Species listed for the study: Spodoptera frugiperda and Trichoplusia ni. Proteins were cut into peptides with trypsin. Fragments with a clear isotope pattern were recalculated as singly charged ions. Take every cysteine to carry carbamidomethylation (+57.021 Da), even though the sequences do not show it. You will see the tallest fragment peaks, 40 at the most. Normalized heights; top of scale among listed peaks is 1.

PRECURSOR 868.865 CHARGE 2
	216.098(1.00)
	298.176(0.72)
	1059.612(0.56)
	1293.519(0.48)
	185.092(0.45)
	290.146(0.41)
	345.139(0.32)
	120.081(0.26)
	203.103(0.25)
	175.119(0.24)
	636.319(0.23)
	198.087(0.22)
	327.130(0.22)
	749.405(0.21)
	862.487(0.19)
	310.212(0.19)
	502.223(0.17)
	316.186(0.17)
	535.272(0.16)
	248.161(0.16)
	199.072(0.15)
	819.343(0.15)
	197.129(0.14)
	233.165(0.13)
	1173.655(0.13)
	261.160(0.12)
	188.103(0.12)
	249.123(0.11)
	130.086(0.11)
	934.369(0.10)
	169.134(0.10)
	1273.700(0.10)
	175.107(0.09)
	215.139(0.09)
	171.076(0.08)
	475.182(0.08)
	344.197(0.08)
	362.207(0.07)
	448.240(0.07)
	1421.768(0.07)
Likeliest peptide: NTEVPFDDMWPDDR
Est. probability: 99%
Modifications: none
Calculated mass: 1735.7148 Da
Explained intensity: 49%
Backbone bonds with an ion: 8 of 13
Measured neutral mass: 1735.715 Da
Peak labels:
| m/z | ion |
|---|---|
| 175.119 | y1 |
| 290.146 | y2 |
| 502.223 | y4 |
| 819.343 | y6 |
| 934.369 | y7 |
| 1293.519 | y10 |
| 216.098 | b2 |
| 345.139 | b3 |
| 198.087 | b2-18 |
| 199.072 | b2-17 |
| 327.130 | b3-18 |
| 188.103 | a2 |
| 169.134 | internal VP-28 |
| 197.129 | internal VP |
| 344.197 | internal VPF |
| 475.182 | internal PFDD |
| 120.081 | Imm-F |